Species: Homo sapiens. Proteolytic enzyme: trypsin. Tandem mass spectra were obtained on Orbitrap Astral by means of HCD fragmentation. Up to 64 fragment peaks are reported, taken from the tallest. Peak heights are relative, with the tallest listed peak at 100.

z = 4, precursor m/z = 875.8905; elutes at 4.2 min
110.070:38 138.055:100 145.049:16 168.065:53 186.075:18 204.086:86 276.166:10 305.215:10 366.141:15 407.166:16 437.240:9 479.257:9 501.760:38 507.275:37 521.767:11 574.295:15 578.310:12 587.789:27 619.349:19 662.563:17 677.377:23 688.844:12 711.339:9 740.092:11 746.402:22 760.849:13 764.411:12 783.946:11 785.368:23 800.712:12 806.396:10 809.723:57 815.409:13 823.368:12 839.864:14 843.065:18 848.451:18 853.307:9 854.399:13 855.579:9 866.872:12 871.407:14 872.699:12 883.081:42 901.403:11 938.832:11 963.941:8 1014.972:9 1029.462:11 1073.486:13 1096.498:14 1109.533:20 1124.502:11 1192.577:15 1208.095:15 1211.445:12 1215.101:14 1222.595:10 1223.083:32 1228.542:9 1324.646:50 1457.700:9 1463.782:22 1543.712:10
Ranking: {"(tmtpro)-SDAVSHTGN(HexNAc2Hex4)YTC(cam)EVTELTR picked at isotope +2": 0.90}
Formula: C135[13C]7H229N29[15N]2O68S; Theoretical neutral mass: 3497.5310 Da; Backbone bonds with an ion: 9 of 18; Species: Homo sapiens
Peak identities: HexNAc fragment = 138.055, HexNAc = 204.086, HexNAc-2H2O = 168.065, Y1^3 = 883.081, immonium H = 110.070, b7^2 = 501.760, b2 = 507.275, b4 = 677.377, b5-18 = 746.402, y5 = 619.349, HexNAc-H2O = 186.075, Y1^4 = 662.563, HexHexNAc = 366.141, b3 = 578.310, b5 = 764.411, y2 = 276.166, y13 = 1543.712, Y0^2 = 1222.595, tag ion = 305.215, b15^2 = 963.941